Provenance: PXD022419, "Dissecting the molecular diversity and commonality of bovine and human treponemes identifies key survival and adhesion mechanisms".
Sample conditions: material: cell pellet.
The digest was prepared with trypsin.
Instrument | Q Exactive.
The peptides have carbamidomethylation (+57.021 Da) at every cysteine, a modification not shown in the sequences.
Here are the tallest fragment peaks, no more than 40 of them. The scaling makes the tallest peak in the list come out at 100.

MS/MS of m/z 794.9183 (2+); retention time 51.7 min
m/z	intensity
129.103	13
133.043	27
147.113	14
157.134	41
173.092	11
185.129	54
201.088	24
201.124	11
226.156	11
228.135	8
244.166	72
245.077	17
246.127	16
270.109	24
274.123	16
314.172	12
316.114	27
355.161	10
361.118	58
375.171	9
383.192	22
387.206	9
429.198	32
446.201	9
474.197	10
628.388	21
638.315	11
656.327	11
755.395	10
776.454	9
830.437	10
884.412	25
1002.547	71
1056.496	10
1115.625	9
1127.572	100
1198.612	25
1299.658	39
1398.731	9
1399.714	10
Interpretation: AECLLPEGASTLVTK, probability 90%
Modifications: only the fixed ones
Precursor mass error: +2.7 ppm
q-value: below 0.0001
Protein: Nucleotidyl transferase domain-containing protein (HMPREF9195_01966, A0AA87TEI5)
Residues: 246-260
Observed mass: 1587.822 Da
Interpreted peaks:
129.103	13	y(1)-H2O
133.043	27	C(cam) immonium
147.113	14	y(1)
157.134	41	n/a
173.092	11	a(2)
185.129	54	n/a
201.088	24	b(2)
201.124	11	n/a
226.156	11	n/a
228.135	8	n/a
244.166	72	n/a
245.077	17	n/a
246.127	16	n/a
270.109	24	n/a
274.123	16	n/a
314.172	12	n/a
316.114	27	n/a
355.161	10	int(PEGA)
361.118	58	b(3)
375.171	9	n/a
383.192	22	n/a
387.206	9	int(CLL)
429.198	32	n/a
446.201	9	n/a
474.197	10	b(4)
628.388	21	n/a
638.315	11	n/a
656.327	11	n/a
755.395	10	n/a
776.454	9	y(8)
830.437	10	n/a
884.412	25	n/a
1002.547	71	y(10)
1056.496	10	n/a
1115.625	9	y(11)
1127.572	100	n/a
1198.612	25	n/a
1299.658	39	n/a
1398.731	9	n/a
1399.714	10	n/a
Further peaks fit a co-eluting peptide: LAEDIAGGLM(+15.99)VTAPAESDLRDPK, 3+, precursor 795.74. Ions: b(2) 185.129, y(2) 244.166, b(3) 314.172, b(4) 429.198, y(7) 830.437, y(10) 1127.572, y(11) 1198.612, y(12) 1299.658, y(13) 1398.731